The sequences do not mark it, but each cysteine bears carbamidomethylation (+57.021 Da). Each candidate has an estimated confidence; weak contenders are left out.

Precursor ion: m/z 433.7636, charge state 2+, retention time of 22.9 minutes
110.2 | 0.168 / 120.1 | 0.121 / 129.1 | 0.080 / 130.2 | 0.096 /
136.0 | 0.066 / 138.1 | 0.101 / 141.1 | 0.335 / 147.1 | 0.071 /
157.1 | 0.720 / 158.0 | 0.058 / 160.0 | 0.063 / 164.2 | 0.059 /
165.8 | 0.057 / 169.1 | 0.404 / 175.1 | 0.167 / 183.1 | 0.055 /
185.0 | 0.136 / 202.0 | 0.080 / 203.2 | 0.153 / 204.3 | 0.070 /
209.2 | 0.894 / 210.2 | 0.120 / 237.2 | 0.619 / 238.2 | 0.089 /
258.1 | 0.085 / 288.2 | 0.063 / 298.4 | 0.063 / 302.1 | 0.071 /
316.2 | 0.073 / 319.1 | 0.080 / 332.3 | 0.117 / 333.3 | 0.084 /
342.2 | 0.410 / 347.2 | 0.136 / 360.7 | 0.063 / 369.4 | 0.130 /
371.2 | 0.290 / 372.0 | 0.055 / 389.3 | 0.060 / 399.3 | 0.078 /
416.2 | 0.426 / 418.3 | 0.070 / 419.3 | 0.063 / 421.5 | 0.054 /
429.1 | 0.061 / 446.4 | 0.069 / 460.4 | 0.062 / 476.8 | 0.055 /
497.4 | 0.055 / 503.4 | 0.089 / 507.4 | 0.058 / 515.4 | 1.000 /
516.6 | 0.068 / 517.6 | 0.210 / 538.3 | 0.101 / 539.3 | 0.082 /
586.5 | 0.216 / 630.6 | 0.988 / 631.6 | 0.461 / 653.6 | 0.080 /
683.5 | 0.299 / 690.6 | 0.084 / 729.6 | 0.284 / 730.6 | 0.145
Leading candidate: HVLALASR
P(correct): 0.99
Alternative assignments: none
Modified residues: none; Elemental formula: C38H67N13O10; Calculated monoisotopic mass: 865.5134 Da; Intensity explained: 40%; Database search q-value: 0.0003
Explained peaks:
ion	m/z
y1 +R	175.1
y4 +LAS	446.4
y5 +A	517.6
y6 +L	630.6
y7 +V	729.6
b2 +HV	237.2
b4 +LA	421.5
y1-18	157.1
b3-18	332.3
a2	209.2
y6 iso1	631.6
y7 iso1	730.6

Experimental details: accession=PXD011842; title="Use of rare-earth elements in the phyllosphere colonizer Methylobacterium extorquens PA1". Sampled organism(s): Methylorubrum extorquens PA1. The sample: strain: PA1; material: bacterial cells. Protease: trypsin. Measured on Orbitrap Fusion (HCD). Fragment tolerance: 0.5 m/z.